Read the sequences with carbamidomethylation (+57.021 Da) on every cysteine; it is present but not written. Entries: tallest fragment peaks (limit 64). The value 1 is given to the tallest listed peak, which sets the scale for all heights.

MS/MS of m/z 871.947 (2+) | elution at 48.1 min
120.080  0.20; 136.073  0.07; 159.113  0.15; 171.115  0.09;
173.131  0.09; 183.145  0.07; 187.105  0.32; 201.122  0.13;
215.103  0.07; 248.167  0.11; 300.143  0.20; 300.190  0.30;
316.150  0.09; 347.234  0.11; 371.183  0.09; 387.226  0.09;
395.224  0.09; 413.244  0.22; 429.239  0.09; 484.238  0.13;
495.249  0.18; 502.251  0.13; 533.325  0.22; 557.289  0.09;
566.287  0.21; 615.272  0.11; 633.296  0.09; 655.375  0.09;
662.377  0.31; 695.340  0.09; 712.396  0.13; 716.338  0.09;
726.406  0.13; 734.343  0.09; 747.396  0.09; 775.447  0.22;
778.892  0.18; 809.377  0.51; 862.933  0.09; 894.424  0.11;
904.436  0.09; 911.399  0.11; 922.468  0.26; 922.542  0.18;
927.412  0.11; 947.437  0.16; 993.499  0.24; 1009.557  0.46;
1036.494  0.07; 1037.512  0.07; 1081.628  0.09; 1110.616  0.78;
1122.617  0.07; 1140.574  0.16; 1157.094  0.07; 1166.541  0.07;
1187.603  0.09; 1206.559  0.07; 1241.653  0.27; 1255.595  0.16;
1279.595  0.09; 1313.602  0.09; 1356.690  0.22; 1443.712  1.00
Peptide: SVLSDMTSFIESVVTK
P(correct): 0.99
Modifications: none; Molecular formula: C76H127N17O27S; Calculated monoisotopic mass: 1741.8808 Da; Intensity explained: 56%; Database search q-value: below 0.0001; Observed mass: 1741.879 Da; Order not shown by the fragments: S1-V2, S12-V13, V14-K16
Marked peaks: 120.080: immonium F; 159.113: a2; 187.105: b2; 300.190: b3; 316.150: int(LSD); 347.234: y3; 387.226: b4; 429.239: int(IESV); 484.238: b5-H2O; 502.251: b5; 533.325: y5; 615.272: b6-H2O; 633.296: b6; 662.377: y6; 716.338: b7-H2O; 734.343: b7; 775.447: y7; 778.892: y14^2; 862.933: prec-H2O^2; 922.542: y8; 1009.557: y9; 1110.616: y10; 1241.653: y11; 1279.595: b12-H2O; 1356.690: y12; 1443.712: y13

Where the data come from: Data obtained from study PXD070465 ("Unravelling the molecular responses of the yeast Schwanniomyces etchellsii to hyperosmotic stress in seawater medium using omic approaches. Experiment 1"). The sample: organism: Schwanniomyces etchellsii; strain: CECT 11406; material: yeast cells. The protein sample was treated with trypsin for digestion. The measurements were made on TripleTOF 6600+.